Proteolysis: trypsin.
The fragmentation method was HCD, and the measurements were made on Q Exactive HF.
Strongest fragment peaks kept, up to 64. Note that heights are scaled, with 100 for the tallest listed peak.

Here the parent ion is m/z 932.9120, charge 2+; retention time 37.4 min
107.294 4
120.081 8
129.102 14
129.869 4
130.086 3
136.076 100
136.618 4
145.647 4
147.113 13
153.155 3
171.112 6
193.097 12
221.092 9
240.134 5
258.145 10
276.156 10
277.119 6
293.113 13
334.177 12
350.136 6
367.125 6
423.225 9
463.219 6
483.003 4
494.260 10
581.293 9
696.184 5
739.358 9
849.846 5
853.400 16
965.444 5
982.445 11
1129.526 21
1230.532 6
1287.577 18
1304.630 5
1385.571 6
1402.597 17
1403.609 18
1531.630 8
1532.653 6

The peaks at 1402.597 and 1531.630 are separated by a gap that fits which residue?
Peak-to-peak difference 129.033; matches glutamate (E), residue mass 129.043.

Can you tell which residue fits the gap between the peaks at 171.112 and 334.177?
Gap of 163.065 observed, consistent with residue mass 163.063 for tyrosine (Y).

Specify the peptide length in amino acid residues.
A total of 17 residues.

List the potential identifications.
LGYEDGTFENGTSAFEK
Confidence in the match: 0.99

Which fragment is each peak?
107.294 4 ?
120.081 8 immonium F
129.102 14 y1-H2O
129.869 4 ?
130.086 3 y1-NH3
136.076 100 immonium Y
136.618 4 ?
145.647 4 ?
147.113 13 y1
153.155 3 ?
171.112 6 b2
193.097 12 int. GY-CO
221.092 9 int. GY
240.134 5 ?
258.145 10 y2-H2O
276.156 10 y2
277.119 6 int. FE
293.113 13 int. YE
334.177 12 b3
350.136 6 int. GYE
367.125 6 ?
423.225 9 y3
463.219 6 b4
483.003 4 ?
494.260 10 y4
581.293 9 y5
696.184 5 ?
739.358 9 y7
849.846 5 ?
853.400 16 y8
965.444 5 ?
982.445 11 y9
1129.526 21 y10
1230.532 6 ?
1287.577 18 y12
1304.630 5 ?
1385.571 6 y13-NH3
1402.597 17 y13
1403.609 18 y13 isotope
1531.630 8 y14
1532.653 6 ?